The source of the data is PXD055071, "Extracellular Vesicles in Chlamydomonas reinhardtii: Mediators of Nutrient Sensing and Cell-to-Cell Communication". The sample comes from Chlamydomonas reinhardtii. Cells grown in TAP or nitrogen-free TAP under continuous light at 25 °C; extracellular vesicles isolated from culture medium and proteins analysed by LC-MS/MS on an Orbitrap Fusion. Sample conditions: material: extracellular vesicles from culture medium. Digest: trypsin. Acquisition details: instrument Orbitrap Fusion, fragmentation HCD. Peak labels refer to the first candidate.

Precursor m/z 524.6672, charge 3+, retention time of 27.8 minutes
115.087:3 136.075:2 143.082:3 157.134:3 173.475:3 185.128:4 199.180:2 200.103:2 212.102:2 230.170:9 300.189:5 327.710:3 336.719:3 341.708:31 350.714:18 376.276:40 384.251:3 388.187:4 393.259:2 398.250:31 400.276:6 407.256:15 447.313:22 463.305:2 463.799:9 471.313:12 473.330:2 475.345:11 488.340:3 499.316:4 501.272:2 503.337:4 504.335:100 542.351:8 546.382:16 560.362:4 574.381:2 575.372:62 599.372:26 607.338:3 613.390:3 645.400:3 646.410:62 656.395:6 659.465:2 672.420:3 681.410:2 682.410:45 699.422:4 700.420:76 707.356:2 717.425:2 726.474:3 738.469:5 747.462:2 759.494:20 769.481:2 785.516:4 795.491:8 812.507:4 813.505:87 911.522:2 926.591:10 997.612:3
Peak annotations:
376.276: y1 +K[+229.1629]
447.313: y2 +A
504.335: y3 +G
575.372: y4 +A
646.410: y5 +A
759.494: y6 +I
400.276: b2 +[+229.1629]-GI
471.313: b3 +A
599.372: b4 +Q
700.420: b5 +T
813.505: b6 +L
926.591: b7 +I
682.410: b5-H2O
795.491: b6-H2O
672.420: a5
115.087: int(AA-CO)
143.082: int(AA)
157.134: int(IA-CO)
185.128: int(IA)
200.103: int(AQ)
230.170: cleaved tag
Match: [+229.1629]-GIAQTLIAAGAK[+229.1629] (confidence 99%)
Modified residues: a TMT 6/10/11-plex tag on the N-terminus and a TMT 6/10/11-plex tag on K12; Mass error: -0.9 ppm; Backbone bonds with an ion: 10 of 11; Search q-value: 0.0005; Protein: Uncharacterized protein (CHLRE_11g482001v5, A0A2K3D8S7)